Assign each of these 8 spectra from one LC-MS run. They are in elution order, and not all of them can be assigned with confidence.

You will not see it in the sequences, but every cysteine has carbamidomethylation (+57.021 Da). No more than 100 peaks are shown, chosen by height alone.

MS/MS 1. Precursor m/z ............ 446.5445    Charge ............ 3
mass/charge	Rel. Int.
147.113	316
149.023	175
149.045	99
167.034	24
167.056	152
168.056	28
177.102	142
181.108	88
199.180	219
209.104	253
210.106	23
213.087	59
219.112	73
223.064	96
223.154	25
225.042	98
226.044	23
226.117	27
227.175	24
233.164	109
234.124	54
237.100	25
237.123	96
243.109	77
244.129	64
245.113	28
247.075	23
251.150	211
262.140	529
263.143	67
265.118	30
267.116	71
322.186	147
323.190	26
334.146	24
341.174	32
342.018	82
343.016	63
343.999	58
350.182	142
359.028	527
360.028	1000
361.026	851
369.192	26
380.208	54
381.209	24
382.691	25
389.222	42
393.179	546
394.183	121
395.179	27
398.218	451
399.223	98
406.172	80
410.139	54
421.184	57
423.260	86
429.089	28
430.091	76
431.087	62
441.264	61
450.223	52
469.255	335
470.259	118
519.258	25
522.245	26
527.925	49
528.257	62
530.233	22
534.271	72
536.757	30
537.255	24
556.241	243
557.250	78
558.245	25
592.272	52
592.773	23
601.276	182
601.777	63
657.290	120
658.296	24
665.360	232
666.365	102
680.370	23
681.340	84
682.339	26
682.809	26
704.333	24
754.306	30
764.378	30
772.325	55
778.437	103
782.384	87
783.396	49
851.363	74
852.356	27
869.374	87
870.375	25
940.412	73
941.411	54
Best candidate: FLHAPDTYMDK [99%]
Modified residues: none
Theoretical neutral mass: 1336.6122 Da
Bond coverage: 8 of 10
Residues whose order the peaks leave open: F1-H3
Peak assignments: 393.179 = y3, 262.140 = y2, 398.218 = b3, 469.255 = b4, 147.113 = y1, 556.241 = y4, 322.186 = internal LHA, 394.183 = y3 iso1, 657.290 = y5, 470.259 = b4 iso1, 233.164 = a2, 399.223 = b3 iso1, 782.384 = b7, 869.374 = y7, 681.340 = b6, 851.363 = y7-H2O, 940.412 = y8, 263.143 = y2 iso1, 244.129 = y2-H2O, 441.264 = a4, 421.184 = internal HAPD, 772.325 = y6, 380.208 = b3-H2O, 410.139 = internal YMD, 941.411 = y8 iso1, 341.174 = b6²⁺, 764.378 = b7-H2O, 754.306 = y6-H2O, 245.113 = y2-NH3, 852.356 = y7-NH3, 323.190 = internal LHA iso1, 682.339 = b6 iso1, 870.375 = y7 iso1, 382.691 = b7-H2O²⁺, 381.209 = b3-H2O iso1, 658.296 = y5 iso1, 530.233 = y9-H2O²⁺

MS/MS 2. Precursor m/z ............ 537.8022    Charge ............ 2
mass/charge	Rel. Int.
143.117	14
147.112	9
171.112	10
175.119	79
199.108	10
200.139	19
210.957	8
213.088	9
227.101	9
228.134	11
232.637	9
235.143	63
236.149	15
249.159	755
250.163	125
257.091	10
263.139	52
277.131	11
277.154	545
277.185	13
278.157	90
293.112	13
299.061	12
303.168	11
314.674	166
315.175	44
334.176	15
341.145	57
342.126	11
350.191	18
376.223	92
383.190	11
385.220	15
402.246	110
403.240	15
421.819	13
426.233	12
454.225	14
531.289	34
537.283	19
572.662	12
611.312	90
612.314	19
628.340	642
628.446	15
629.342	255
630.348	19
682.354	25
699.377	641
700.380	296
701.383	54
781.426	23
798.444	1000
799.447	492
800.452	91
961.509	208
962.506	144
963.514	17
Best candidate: IYVAPENLR [99%]
Modified residues: none
Theoretical neutral mass: 1073.5869 Da
Bond coverage: 7 of 8
Taxon: Bdellovibrio bacteriovorus
Residues whose order the peaks leave open: N7-L8
Peak assignments: 798.444 = y7, 249.159 = a2, 628.340 = y5, 699.377 = y6, 277.154 = b2, 799.447 = y7 iso1, 700.380 = y6 iso1, 629.342 = y5 iso1, 961.509 = y8, 314.674 = y5²⁺, 962.506 = y8 iso1, 250.163 = a2 iso1, 402.246 = y3, 376.223 = b3, 800.452 = y7 iso2, 278.157 = b2 iso1, 611.312 = y5-NH3, 175.119 = y1, 235.143 = internal YV-CO, 341.145 = internal PEN, 701.383 = y6 iso2, 263.139 = internal YV, 315.175 = y5²⁺ iso1, 531.289 = y4, 682.354 = y6-NH3, 781.426 = y7-NH3, 612.314 = y5-NH3 iso1, 200.139 = internal NL-CO, 630.348 = y5 iso2, 350.191 = y6²⁺, 963.514 = y8 iso2, 334.176 = internal YVA, 385.220 = y3-NH3, 236.149 = internal YV-CO iso1, 143.117 = internal VA-CO, 228.134 = internal NL, 199.108 = internal PE-CO, 171.112 = internal VA, 227.101 = internal PE

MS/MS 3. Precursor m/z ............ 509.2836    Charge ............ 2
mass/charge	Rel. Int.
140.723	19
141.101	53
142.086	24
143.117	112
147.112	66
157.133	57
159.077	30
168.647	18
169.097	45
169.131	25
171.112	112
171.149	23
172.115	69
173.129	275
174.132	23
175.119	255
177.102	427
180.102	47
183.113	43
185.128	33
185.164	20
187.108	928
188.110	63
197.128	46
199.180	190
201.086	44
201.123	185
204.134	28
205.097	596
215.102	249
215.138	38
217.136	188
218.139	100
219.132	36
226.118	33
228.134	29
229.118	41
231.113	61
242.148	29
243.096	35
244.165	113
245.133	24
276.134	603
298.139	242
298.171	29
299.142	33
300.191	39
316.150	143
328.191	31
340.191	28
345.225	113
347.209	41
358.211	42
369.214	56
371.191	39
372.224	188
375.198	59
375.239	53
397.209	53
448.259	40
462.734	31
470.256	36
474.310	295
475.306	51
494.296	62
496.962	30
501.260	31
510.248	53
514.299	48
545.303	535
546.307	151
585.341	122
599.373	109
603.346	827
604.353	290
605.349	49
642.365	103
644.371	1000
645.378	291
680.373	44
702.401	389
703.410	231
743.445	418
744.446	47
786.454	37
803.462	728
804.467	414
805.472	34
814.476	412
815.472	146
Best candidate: DVTVEVSIR [99%]
Modified residues: none
Theoretical neutral mass: 1016.5502 Da
Bond coverage: 5 of 8
Residues whose order the peaks leave open: D1-V2, E5-V6, S7-I8
Peak assignments: 187.108 = a2, 603.346 = y5, 803.462 = y7, 804.467 = y7 iso1, 604.353 = y5 iso1, 175.119 = y1, 215.102 = b2, 298.139 = b3-H2O, 316.150 = b3, 585.341 = y5-H2O, 188.110 = a2 iso1, 397.209 = b4-H2O, 375.239 = y3, 358.211 = y3-NH3, 300.191 = internal VTV, 805.472 = y7 iso2, 299.142 = b3-H2O iso1

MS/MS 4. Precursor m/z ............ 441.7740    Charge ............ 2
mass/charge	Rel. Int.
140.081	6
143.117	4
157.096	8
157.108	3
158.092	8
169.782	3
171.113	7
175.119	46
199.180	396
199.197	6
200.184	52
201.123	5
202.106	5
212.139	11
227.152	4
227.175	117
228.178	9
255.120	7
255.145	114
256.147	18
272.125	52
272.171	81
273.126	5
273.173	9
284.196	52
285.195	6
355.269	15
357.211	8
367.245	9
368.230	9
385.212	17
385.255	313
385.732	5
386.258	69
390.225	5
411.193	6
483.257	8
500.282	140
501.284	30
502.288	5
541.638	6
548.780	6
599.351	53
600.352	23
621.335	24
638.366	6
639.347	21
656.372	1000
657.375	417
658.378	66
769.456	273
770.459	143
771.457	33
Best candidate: ILGVDLPR [70%] / LLGVDLPR [25%]
Peak assignments (first sequence): 656.372 = y6, 657.375 = y6 iso1, 199.180 = a2, 385.255 = y3, 769.456 = y7, 770.459 = y7 iso1, 500.282 = y4, 227.175 = b2, 255.145 = y2-NH3, 272.171 = y2, 386.258 = y3 iso1, 658.378 = y6 iso2, 599.351 = y5, 200.184 = a2 iso1, 272.125 = internal GVD, 284.196 = b3, 175.119 = y1, 771.457 = y7 iso2, 501.284 = y4 iso1, 600.352 = y5 iso1, 639.347 = y6-NH3, 256.147 = y2-NH3 iso1, 368.230 = y3-NH3, 367.245 = y3-H2O, 228.178 = b2 iso1, 273.173 = y2 iso1, 157.096 = internal GV, 158.092 = y1-NH3, 483.257 = y4-NH3, 171.113 = internal LG, 638.366 = y6-H2O, 502.288 = y4 iso2, 273.126 = internal GVD iso1, 143.117 = internal LG-CO, 157.108 = y1-H2O

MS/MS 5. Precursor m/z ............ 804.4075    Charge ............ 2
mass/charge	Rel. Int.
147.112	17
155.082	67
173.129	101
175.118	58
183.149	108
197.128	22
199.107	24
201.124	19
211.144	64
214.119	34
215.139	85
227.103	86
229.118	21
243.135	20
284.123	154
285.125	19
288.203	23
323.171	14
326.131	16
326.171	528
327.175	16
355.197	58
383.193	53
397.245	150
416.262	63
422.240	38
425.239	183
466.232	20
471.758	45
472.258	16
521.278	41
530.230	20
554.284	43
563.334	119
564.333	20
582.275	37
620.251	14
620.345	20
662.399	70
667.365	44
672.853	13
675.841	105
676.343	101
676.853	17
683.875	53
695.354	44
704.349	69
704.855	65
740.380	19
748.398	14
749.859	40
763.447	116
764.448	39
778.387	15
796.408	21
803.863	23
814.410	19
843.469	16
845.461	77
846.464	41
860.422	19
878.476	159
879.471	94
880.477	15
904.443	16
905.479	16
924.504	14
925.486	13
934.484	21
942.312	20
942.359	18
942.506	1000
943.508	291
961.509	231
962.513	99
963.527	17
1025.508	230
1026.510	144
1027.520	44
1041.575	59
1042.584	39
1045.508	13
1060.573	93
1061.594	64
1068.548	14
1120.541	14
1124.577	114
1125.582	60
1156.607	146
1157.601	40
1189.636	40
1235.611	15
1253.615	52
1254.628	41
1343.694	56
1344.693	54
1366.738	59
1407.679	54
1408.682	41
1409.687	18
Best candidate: SIGPEVM[+15.9949]DTVFQIR [99%]
Modified residues: oxidation on M7
Theoretical neutral mass: 1606.8025 Da
Bond coverage: 12 of 13
Taxon: Bdellovibrio bacteriovorus
Residues whose order the peaks leave open: S1-I2
Peak assignments: 326.171 = internal PEV, 961.509 = y8-CH4SO, 1025.508 = y8, 878.476 = y7, 284.123 = internal GPE, 1026.510 = y8 iso1, 563.334 = y4, 763.447 = y6, 1124.577 = y9, 675.841 = y11²⁺, 173.129 = a2, 676.343 = y11²⁺ iso1, 962.513 = y8-CH4SO iso1, 879.471 = y7 iso1, 1060.573 = y9-CH4SO, 662.399 = y5, 704.349 = y12²⁺, 704.855 = y12²⁺ iso1, 416.262 = y3, 1125.582 = y9 iso1, 355.197 = b4, 175.118 = y1, 1343.694 = y12-CH4SO, 1344.693 = y12-CH4SO iso1, 1407.679 = y12, 383.193 = internal GPEV, 1253.615 = y10, 695.354 = y12-H2O²⁺, 1027.520 = y8 iso2, 554.284 = y9-NH3²⁺, 1254.628 = y10 iso1, 1408.682 = y12 iso1, 764.448 = y6 iso1, 288.203 = y2, 466.232 = b5-H2O, 564.333 = y4 iso1, 201.124 = b2, 285.125 = internal GPE iso1, 1409.687 = y12 iso2, 327.175 = internal PEV iso1, 880.477 = y7 iso2, 1235.611 = y10-H2O
Likely interfering peptide: EIPLDVPPQVCITK, 2+, precursor 804.94. Ions: 147.112 = y1, 243.135 = b2, 521.278 = y4, 620.345 = y5, 667.365 = b6, 748.398 = y6, 845.461 = y7, 942.506 = y8, 1041.575 = y9, 1156.607 = y10, 1366.738 = y12

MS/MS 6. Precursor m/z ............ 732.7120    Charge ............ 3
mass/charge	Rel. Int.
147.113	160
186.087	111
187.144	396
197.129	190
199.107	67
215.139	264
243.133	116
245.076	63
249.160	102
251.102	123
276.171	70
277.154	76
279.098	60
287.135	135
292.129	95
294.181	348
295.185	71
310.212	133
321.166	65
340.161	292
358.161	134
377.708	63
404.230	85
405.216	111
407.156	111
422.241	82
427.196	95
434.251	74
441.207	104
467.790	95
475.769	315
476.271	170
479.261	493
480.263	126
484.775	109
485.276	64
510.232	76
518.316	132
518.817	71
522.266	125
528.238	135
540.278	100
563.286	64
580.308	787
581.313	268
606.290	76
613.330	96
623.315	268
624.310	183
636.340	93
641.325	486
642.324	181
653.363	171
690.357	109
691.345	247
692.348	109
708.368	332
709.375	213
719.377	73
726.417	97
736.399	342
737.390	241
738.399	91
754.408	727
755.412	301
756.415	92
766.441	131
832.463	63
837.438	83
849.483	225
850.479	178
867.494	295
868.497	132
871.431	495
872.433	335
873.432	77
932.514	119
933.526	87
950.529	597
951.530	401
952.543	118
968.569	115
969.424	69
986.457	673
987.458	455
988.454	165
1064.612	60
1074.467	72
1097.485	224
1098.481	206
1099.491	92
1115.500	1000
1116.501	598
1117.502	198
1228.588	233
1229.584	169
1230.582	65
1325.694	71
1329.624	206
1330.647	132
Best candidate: TPGANSLLLTIEDYQTGQFK [99%]
Modified residues: none
Theoretical neutral mass: 2195.1110 Da
Bond coverage: 16 of 19
Taxon: Bdellovibrio bacteriovorus
Residues whose order the peaks leave open: T1-P2, G3-N5
Peak assignments: 1115.500 = y9, 580.308 = y5, 754.408 = b8, 986.457 = y8, 1116.501 = y9 iso1, 950.529 = b10-H2O, 871.431 = y7, 479.261 = y4, 641.325 = b7, 987.458 = y8 iso1, 951.530 = b10-H2O iso1, 187.144 = internal LT-CO, 294.181 = y2, 736.399 = b8-H2O, 872.433 = y7 iso1, 708.368 = y6, 755.412 = b8 iso1, 867.494 = b9, 340.161 = internal PGAN, 581.313 = y5 iso1, 623.315 = b7-H2O, 215.139 = internal LT, 691.345 = y6-NH3, 1228.588 = y10, 849.483 = b9-H2O, 1097.485 = y9-H2O, 709.375 = y6 iso1, 1329.624 = y11, 1098.481 = y9-H2O iso1, 1117.502 = y9 iso2, 197.129 = internal LT-H2O, 642.324 = b7 iso1, 850.479 = b9-H2O iso1, 1229.584 = y10 iso1, 988.454 = y8 iso2, 147.113 = y1, 528.238 = b6, 287.135 = internal QTG, 358.161 = internal IED, 868.497 = b9 iso1, 480.263 = y4 iso1, 251.102 = internal DY-CO, 243.133 = internal IE, 407.156 = internal DYQ, 186.087 = internal AN, 405.216 = y3-NH3, 690.357 = y6-H2O, 692.348 = y6-NH3 iso1, 441.207 = b5, 540.278 = internal PGANSL, 726.417 = a8, 613.330 = a7, 427.196 = internal PGANS, 292.129 = internal YQ, 1099.491 = y9-H2O iso2, 756.415 = b8 iso2, 404.230 = y3-H2O, 422.241 = y3, 873.432 = y7 iso2, 277.154 = y2-NH3, 510.232 = b6-H2O, 1325.694 = b13, 295.185 = y2 iso1, 276.171 = y2-H2O, 969.424 = y8-NH3, 199.107 = b2, 1230.582 = y10 iso2, 563.286 = y5-NH3, 245.076 = internal ED, 279.098 = internal DY

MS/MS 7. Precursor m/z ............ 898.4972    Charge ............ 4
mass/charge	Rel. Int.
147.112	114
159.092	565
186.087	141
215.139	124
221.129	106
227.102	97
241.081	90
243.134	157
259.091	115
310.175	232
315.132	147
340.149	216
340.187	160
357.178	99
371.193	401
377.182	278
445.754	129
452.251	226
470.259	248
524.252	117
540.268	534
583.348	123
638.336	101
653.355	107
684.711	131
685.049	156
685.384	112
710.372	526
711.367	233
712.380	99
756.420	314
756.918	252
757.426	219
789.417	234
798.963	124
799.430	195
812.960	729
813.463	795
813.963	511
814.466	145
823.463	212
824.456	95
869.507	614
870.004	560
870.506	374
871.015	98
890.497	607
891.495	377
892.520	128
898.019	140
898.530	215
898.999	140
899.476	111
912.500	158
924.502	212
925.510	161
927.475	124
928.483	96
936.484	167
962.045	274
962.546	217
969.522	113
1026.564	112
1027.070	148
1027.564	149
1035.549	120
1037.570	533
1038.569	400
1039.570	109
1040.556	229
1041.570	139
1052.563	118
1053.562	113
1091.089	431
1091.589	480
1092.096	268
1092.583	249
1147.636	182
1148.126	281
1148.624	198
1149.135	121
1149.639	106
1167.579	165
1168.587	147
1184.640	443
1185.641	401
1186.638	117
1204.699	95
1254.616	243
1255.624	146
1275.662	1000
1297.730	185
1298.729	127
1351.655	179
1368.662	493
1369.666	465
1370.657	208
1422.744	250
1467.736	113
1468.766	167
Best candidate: KPIGVLGLNPHAGEAGLIGQEELLFFPELVSFAK [90%]
Modified residues: none
Theoretical neutral mass: 3589.9548 Da
Bond coverage: 12 of 33
Taxon: Bdellovibrio bacteriovorus
Residues whose order the peaks leave open: K1-G16, G19-Q20, P27-V30, S31-A33
Peak assignments: 813.463 = b17²⁺ iso1, 812.960 = b17²⁺, 869.507 = b18²⁺, 890.497 = y8, 870.004 = b18²⁺ iso1, 1037.570 = y9, 813.963 = b17²⁺ iso2, 1091.589 = b22²⁺ iso1, 1184.640 = y10, 1091.089 = b22²⁺, 1185.641 = y10 iso1, 371.193 = internal EAGL, 1038.569 = y9 iso1, 891.495 = y8 iso1, 870.506 = b18²⁺ iso2, 756.420 = b16²⁺, 962.045 = b20²⁺, 1092.096 = b22²⁺ iso2, 756.918 = b16²⁺ iso1, 1040.556 = y18²⁺, 452.251 = y4, 757.426 = b16²⁺ iso2, 962.546 = b20²⁺ iso1, 1297.730 = y11, 1147.636 = b23²⁺, 340.187 = internal PEL, 685.049 = b21³⁺ iso1, 1027.564 = b21²⁺ iso2, 1027.070 = b21²⁺ iso1, 315.132 = internal GQE, 814.466 = b17²⁺ iso3, 684.711 = b21³⁺, 445.754 = y8²⁺, 1298.729 = y11 iso1, 927.475 = y16²⁺, 1186.638 = y10 iso2, 147.112 = y1, 685.384 = b21³⁺ iso2, 1026.564 = b21²⁺, 1039.570 = y9 iso2, 871.015 = b18²⁺ iso3

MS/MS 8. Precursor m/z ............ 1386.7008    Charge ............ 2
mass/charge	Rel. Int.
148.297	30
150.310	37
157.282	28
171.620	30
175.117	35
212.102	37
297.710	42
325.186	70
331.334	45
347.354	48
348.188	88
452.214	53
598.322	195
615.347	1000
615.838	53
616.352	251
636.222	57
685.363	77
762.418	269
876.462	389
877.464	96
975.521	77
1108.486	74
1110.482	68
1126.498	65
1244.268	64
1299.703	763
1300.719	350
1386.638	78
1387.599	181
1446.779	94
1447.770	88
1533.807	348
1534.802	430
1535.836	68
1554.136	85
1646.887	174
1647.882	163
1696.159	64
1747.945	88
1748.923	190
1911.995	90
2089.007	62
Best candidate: IIGDGENYYTISFPNLVNFPGISNK [90%]
Modified residues: none
Theoretical neutral mass: 2771.3806 Da
Bond coverage: 10 of 24
Taxon: Bdellovibrio bacteriovorus
Residues whose order the peaks leave open: I1-Y9, P14-L16, P20-I22, S23-K25
Peak assignments: 615.347 = y6, 1299.703 = y12, 1534.802 = y14 iso1, 876.462 = y8, 1533.807 = y14, 762.418 = y7, 616.352 = y6 iso1, 598.322 = y6-NH3, 1646.887 = y15, 1647.882 = y15 iso1, 877.464 = y8 iso1, 1446.779 = y13, 1447.770 = y13 iso1, 348.188 = y3, 1747.945 = y16, 975.521 = y9, 685.363 = internal PNLVNF, 1108.486 = b10-H2O, 325.186 = internal PNL, 1126.498 = b10, 212.102 = internal PN

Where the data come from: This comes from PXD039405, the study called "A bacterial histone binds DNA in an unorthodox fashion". Sample conditions: organism: Bdellovibrio bacteriovorus; material: cells; extract: whole cell extract; method: Q Exactive, HCD, 120 min gradient. Proteolytic enzyme: trypsin. The spectra were recorded with HCD fragmentation.